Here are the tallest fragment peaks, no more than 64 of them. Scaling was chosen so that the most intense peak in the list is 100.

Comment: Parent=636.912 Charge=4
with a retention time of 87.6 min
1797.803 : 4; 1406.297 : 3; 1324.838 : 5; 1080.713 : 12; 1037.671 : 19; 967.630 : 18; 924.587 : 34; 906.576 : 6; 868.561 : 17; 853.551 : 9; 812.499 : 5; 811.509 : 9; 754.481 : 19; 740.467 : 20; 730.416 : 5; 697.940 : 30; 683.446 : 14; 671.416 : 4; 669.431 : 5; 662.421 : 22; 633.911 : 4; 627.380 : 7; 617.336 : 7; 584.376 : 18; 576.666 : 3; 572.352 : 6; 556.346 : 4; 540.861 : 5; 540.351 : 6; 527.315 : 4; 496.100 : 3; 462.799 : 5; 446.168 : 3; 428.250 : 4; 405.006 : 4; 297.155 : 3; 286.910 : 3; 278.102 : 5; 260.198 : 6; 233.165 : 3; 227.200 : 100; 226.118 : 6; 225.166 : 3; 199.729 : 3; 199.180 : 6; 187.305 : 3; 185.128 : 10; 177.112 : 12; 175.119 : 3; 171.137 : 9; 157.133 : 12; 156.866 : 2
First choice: ALLSKGLGLAIIAGSVLVK(+57.02)VPQVLK
Confidence in the match: favoured, 70%
Also possible: anything else (outside chance, 30%)
Neutral mass: 2543.619 Da
Assigned peaks: 924.587 = b10+ | 697.940 = y13++ | 662.421 = y12++ | 740.467 = b8+ | 754.481 = y14++ | 1037.671 = b11+ | 584.376 = y5+ | 967.630 = y8+ | 868.561 = y7+ | 683.446 = b7+ | 1080.713 = y9+ | 157.133 = a2+ | 185.128 = b2+ | 853.551 = b9+ | 226.118 = internal PQ | 260.198 = y2+ | 906.576 = b10-H2O+ | 462.799 = b10++ | 540.861 = y9++ | 633.911 = y11++

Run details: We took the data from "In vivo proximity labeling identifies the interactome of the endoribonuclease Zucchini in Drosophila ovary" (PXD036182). Origin (species): Drosophila melanogaster. The sample: material: ovary; extract: streptavidin-enriched biotinylated peptides. Digestion of the proteins employed trypsin. Recorded with HCD fragmentation (instrument: Orbitrap Eclipse).